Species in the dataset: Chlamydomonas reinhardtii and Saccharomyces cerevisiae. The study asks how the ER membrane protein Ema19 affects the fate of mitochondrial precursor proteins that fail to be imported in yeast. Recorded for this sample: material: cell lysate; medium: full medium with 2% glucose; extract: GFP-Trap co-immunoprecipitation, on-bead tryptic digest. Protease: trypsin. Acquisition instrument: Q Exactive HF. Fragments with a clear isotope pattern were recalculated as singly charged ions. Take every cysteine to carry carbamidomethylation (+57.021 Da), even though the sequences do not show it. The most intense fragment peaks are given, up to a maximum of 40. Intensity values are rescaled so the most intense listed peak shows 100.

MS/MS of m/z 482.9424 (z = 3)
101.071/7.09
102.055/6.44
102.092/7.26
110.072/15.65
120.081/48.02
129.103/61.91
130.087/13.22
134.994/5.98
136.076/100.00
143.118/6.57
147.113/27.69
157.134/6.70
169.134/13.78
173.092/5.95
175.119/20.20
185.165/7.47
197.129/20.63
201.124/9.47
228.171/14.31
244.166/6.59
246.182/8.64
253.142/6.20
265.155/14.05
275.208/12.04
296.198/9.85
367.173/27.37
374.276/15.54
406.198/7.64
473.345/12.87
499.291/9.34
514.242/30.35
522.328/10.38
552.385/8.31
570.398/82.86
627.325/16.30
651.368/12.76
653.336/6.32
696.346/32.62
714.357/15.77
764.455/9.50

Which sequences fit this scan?
1) KLEQPSLEYLVK (prob. 0.90)

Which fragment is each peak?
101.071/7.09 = Q immonium
102.055/6.44 = E immonium
102.092/7.26 = unknown
110.072/15.65 = unknown
120.081/48.02 = unknown
129.103/61.91 = y1-H2O
130.087/13.22 = y1-NH3
134.994/5.98 = unknown
136.076/100.00 = Y immonium
143.118/6.57 = unknown
147.113/27.69 = y1
157.134/6.70 = unknown
169.134/13.78 = unknown
173.092/5.95 = unknown
175.119/20.20 = unknown
185.165/7.47 = unknown
197.129/20.63 = unknown
201.124/9.47 = unknown
228.171/14.31 = y2-H2O
244.166/6.59 = unknown
246.182/8.64 = y2
253.142/6.20 = unknown
265.155/14.05 = unknown
275.208/12.04 = unknown
296.198/9.85 = unknown
367.173/27.37 = unknown
374.276/15.54 = unknown
406.198/7.64 = int. LEY
473.345/12.87 = unknown
499.291/9.34 = b4
514.242/30.35 = unknown
522.328/10.38 = y4
552.385/8.31 = unknown
570.398/82.86 = unknown
627.325/16.30 = unknown
651.368/12.76 = y5
653.336/6.32 = unknown
696.346/32.62 = unknown
714.357/15.77 = unknown
764.455/9.50 = y6